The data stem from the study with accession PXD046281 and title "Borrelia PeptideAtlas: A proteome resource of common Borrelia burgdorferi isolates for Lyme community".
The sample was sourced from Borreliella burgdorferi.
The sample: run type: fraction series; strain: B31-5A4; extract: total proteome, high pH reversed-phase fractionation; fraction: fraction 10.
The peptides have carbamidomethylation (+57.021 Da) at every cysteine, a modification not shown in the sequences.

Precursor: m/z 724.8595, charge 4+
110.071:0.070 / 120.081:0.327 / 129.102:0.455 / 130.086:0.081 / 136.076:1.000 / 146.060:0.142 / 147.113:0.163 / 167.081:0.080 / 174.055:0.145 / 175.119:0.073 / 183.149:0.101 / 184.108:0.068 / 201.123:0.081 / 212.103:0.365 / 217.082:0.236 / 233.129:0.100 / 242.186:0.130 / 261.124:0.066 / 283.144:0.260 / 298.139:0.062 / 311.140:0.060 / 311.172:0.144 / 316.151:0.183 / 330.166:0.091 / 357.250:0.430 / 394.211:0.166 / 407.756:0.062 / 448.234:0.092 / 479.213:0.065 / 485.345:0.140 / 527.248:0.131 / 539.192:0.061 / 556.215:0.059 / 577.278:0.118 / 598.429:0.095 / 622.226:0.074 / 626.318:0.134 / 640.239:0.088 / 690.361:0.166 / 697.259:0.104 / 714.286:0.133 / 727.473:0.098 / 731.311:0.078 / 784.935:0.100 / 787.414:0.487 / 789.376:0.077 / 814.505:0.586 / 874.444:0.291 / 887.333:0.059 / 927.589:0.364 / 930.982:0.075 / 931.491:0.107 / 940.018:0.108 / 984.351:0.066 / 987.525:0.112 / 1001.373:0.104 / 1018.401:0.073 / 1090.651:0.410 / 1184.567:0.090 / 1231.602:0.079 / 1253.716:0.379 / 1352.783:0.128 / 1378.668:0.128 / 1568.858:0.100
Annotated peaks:
mz,ion
147.113,y(1)
357.250,y(3)
485.345,y(4)
598.429,y(5)
727.473,y(6)
814.505,y(7)
407.756,y(7)²⁺
927.589,y(8)
1090.651,y(9)
1253.716,y(10)
1352.783,y(11)
1568.858,y(13)
784.935,y(13)²⁺
940.018,y(16)²⁺
129.102,y(1)-H2O
130.086,y(1)-NH3
242.186,y(2)-H2O
184.108,internal PN-CO
201.123,internal LS
212.103,internal PN
217.082,internal SE
298.139,internal VSE-H2O
311.172,internal PNV
316.151,internal VSE
330.166,internal LSE
479.213,internal SEVY
527.248,internal YYLS
626.318,internal PNVSEV
136.076,Imm-Y
Matches:
- [+42.0106]-N[+0.9840]DKWTGWSPNVSEVYYLSELKPIK (confidence 55%)
- [+42.0106]-NDKWTGWSPNVSEVYYLSELKPIK via the M+1 peak (confidence 20%)
- [+42.0106]-NDKWTGWSPN[+0.9840]VSEVYYLSELKPIK (confidence 10%)